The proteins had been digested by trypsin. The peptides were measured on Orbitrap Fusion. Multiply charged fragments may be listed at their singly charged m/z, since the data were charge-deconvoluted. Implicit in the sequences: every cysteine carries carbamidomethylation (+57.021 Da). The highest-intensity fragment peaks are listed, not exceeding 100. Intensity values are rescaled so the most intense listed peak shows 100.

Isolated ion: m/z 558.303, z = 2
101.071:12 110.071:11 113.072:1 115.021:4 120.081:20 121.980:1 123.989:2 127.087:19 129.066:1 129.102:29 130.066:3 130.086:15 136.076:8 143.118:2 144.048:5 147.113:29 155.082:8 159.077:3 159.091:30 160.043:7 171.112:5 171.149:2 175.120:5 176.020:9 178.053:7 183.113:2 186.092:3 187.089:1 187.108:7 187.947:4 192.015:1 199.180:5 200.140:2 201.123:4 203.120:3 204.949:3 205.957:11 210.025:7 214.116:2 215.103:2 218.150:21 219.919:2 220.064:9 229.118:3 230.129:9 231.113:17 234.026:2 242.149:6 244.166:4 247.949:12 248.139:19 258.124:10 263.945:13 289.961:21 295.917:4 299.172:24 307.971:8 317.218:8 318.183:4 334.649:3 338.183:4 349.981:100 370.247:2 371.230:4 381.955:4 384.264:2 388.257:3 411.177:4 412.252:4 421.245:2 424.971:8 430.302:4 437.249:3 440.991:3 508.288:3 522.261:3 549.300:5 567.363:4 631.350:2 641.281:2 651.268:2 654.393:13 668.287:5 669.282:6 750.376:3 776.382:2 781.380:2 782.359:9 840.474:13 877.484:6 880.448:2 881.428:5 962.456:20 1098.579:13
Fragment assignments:
147.113 y(1)
218.150 y(2)
317.218 y(3)
430.302 y(4)
567.363 y(5)
654.393 y(6)
840.474 y(7)
129.102 y(1)-H2O
130.086 y(1)-NH3
200.140 y(2)-H2O
201.123 y(2)-NH3
258.124 b(2)-H2O
668.287 b(5)-H2O
669.282 b(5)-NH3
334.649 b(5)-H2O²⁺
781.380 b(6)-H2O
782.359 b(6)-NH3
880.448 b(7)-H2O
881.428 b(7)-NH3
101.071 a(1)
248.139 a(2)
549.300 parent-H2O²⁺
338.183 int SHL
411.177 int WSH
437.249 int SHLV
110.071 immonium H
120.081 immonium F
159.091 immonium W
Suggested sequence: QFWSHLVAK (confident, 99%)
Elemental formula: C54H78N14O12
Explained intensity: 38%
Bonds covered: 7 of 8
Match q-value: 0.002
Measured neutral mass: 1114.591 Da
Stretches of unproven order: Q1-F2